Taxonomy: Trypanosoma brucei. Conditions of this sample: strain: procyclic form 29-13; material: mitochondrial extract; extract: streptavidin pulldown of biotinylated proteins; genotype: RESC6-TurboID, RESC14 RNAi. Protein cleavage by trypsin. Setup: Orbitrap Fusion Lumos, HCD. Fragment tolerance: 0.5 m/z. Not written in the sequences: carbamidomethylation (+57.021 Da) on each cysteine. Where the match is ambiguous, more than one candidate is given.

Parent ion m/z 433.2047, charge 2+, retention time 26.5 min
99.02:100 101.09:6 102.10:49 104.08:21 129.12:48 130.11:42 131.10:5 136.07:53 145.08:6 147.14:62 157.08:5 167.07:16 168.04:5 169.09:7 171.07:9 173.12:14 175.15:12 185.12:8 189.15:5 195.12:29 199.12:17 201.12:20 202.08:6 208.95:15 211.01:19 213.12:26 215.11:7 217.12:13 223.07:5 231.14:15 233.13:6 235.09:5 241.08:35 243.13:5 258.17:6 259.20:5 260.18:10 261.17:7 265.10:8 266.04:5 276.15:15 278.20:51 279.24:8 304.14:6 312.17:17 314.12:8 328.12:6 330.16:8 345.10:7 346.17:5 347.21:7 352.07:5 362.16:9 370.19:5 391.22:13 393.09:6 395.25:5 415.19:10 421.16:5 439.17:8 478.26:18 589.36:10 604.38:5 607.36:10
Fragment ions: 147.14 = y1 +K, 278.20 = y2 +M, 391.22 = y3 +L, 478.26 = y4 +S, 607.36 = y5 +E, 304.14 = y5^2, 129.12 = y1-H2O, 260.18 = y2-H2O, 589.36 = y5-H2O, 241.08 = b2-H2O, 370.19 = b3-H2O, 102.10 = a1, 231.14 = a2, 104.08 = immonium M
Best hit: EEESLMK (confident, 99%)
Mods: none; Calculated monoisotopic mass: 864.3899 Da; Mass error: +5.7 ppm; Explained intensity: 36%; Cleavages seen: 5 of 6; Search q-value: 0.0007; Species: Trypanosoma brucei; Measured neutral mass: 864.395 Da; Order not shown by the fragments: none